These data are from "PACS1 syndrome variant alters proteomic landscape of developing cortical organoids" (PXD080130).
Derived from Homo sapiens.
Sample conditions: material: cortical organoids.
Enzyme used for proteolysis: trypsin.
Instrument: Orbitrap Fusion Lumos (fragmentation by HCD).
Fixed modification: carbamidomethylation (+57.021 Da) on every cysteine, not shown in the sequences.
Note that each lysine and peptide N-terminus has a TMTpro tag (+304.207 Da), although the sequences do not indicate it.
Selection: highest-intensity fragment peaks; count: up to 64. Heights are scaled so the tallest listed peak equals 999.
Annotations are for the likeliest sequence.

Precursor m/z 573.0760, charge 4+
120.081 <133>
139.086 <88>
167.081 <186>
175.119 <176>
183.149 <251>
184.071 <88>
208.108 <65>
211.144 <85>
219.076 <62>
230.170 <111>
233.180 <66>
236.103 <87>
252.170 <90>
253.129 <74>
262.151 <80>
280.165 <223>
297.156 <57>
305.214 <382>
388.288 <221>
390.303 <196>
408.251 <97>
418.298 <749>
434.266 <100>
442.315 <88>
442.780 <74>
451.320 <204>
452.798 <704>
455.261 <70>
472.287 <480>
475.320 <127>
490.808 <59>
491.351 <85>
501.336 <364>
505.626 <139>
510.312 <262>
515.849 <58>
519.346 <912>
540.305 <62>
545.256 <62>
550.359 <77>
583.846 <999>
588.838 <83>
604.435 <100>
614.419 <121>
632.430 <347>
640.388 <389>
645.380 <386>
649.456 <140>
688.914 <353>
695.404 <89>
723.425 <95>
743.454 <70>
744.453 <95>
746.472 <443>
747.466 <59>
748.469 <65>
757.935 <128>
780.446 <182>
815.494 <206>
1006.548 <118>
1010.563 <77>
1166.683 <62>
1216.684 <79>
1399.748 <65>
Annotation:
| m/z | ion |
|---|---|
| 583.846 | y7 2+ |
| 519.346 | b2 |
| 418.298 | b1 |
| 452.798 | y5 2+ |
| 472.287 | y4 |
| 746.472 | b4 |
| 640.388 | y8 2+ |
| 305.214 | whole tag |
| 501.336 | b2-H2O |
| 688.914 | y9 2+ |
| 632.430 | b3 |
| 510.312 | y6 2+ |
| 183.149 | int. PI-CO |
| 815.494 | b5-H3PO4 |
| 390.303 | a1 |
| 780.446 | y11-H3PO4 2+ |
| 175.119 | y1 |
| 120.081 | immonium F |
| 614.419 | b3-H2O |
| 604.435 | a3 |
| 723.425 | y10-H3PO4 2+ |
| 695.404 | int. FDK |
| 211.144 | int. PI |
| 491.351 | a2 |
| 262.151 | y2 |
| 455.261 | y4-NH3 |
| 1166.683 | y7 |
Possible peptides:
#1 LTLNS[Phospho]PIFDKPLSR | very strong, 99%
Calculated mass: 2288.2791 Da
Precursor mass error: -1.8 ppm
Share of listed intensity explained: 68%
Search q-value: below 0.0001
Taxon: Homo sapiens
Residues whose order the peaks leave open: P11-L12